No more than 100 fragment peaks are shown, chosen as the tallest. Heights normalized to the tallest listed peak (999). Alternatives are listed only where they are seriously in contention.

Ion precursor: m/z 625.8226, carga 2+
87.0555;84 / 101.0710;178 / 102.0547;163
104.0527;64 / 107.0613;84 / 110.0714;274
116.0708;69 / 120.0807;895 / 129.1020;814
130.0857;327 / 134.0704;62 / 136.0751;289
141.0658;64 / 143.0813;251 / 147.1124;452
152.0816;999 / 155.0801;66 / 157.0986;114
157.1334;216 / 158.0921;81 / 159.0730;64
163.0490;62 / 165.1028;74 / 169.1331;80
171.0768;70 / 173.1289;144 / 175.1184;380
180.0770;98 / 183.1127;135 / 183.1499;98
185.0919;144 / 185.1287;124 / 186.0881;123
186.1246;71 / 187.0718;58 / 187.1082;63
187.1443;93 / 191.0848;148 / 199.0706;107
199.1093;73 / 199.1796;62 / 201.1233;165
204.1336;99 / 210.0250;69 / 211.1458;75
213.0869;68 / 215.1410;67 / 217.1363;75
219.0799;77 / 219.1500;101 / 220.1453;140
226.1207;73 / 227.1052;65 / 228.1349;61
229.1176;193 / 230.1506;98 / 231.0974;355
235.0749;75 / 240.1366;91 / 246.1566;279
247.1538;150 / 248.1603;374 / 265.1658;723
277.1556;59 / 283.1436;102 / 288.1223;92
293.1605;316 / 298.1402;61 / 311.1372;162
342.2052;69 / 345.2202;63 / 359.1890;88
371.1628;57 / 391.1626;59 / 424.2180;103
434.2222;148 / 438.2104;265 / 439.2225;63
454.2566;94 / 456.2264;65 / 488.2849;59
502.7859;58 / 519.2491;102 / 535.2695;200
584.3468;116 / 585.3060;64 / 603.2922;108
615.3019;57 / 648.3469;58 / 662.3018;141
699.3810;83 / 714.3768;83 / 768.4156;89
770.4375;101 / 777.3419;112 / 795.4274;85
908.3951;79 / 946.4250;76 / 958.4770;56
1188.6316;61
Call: (ac)-HIYFITGETK - high, 90%
Mods: acetylation on the N-terminus
Elemental formula: C59H87N13O17
Calculated monoisotopic mass: 1249.6343 Da
Share of listed intensity explained: 46%
Source protein: Heat shock protein HSP 90-alpha (Hsp90aa1, P07901)
Protein positions: 491-500
Organism: Mus musculus
Order not shown by the fragments: G7-E8
Annotated peaks:
Imm-E	102.0547
Imm-H	110.0714
Imm-F	120.0807
y1-H2O	129.1020
y1-NH3	130.0857
Imm-Y	136.0751
y1	147.1124
a1	152.0816
b1	180.0770
y2-H2O	230.1506
y2	248.1603
a2	265.1658
b2	293.1605
y3-H2O	359.1890
y4	434.2222
b3-H2O	438.2104
b3	456.2264
y5	535.2695
b4	603.2922
y6	648.3469
y7	795.4274
y8	958.4770

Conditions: Organism of origin: Mus musculus. Protease for the digest: trypsin. Mass spectrometer: LTQ Orbitrap Velos. Fragmentation method: HCD.